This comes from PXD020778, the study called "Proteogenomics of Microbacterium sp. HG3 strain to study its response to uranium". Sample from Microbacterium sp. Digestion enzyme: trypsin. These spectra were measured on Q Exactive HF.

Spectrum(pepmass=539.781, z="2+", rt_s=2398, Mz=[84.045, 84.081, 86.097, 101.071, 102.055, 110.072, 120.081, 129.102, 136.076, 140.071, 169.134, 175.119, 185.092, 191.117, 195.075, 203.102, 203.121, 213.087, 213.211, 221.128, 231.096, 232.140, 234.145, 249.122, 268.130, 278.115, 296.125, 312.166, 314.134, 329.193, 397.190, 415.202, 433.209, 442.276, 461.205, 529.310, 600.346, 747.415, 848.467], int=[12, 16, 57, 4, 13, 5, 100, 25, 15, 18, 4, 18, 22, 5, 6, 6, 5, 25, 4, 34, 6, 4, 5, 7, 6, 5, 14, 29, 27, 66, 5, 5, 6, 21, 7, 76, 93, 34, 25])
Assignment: ETTFASIPGR
Est. probability: 99%
Elemental formula: C47H75N13O16
Explained intensity: 79%
What each peak is: {"imm(E-H2O)": 84.045, "imm(L/I)": 86.097, "a1": 102.055, "imm(F)": 120.081, "y1": 175.119, "a2": 203.102, "b2-H2O": 213.087, "internal TF-CO": 221.128, "b2": 231.096, "y2": 232.140, "internal TF": 249.122, "y3-NH3": 312.166, "b3-H2O": 314.134, "y3": 329.193, "y4": 442.276, "b4-H2O": 461.205, "y5": 529.310, "y6": 600.346, "y7": 747.415, "y8": 848.467}